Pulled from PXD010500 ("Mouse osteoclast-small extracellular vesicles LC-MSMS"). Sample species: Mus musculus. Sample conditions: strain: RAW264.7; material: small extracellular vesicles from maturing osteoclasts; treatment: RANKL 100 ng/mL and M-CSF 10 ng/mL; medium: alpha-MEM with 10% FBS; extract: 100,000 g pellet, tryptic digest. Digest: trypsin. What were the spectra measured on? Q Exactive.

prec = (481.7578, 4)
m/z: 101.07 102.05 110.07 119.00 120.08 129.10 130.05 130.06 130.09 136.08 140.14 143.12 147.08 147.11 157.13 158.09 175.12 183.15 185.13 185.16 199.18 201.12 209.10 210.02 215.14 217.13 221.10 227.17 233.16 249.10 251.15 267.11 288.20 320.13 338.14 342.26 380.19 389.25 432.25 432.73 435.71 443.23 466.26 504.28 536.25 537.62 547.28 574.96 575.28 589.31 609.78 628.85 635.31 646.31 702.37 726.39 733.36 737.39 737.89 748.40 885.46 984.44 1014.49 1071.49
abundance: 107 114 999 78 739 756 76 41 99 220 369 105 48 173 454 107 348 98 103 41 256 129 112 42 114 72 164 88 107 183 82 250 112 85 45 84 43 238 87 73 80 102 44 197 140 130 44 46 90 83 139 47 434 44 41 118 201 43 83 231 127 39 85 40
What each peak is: y1 +R (175.12), y3 +LT (389.25), y4 +D (504.28), y5 +M (635.31), y6 +I (748.40), y7 +H (885.46), y7++ (443.23), y8 +E (1014.49), y12++ (737.39), y13+++ +H (537.62), b2 +AL (185.13), y1-NH3 (158.09), a2 (157.13), internal HA (209.10), internal LT (215.14), internal EH-H2O (249.10), internal HI (251.15), internal EH (267.11), internal EHA-H2O (320.13), internal EHA (338.14), internal LEH (380.19), Imm-E (102.05), Imm-H (110.07), Imm-F (120.08)
Peptide call: ALEHAFKLEHIMDLTR (0.99)
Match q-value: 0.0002 | Taxon: Mus musculus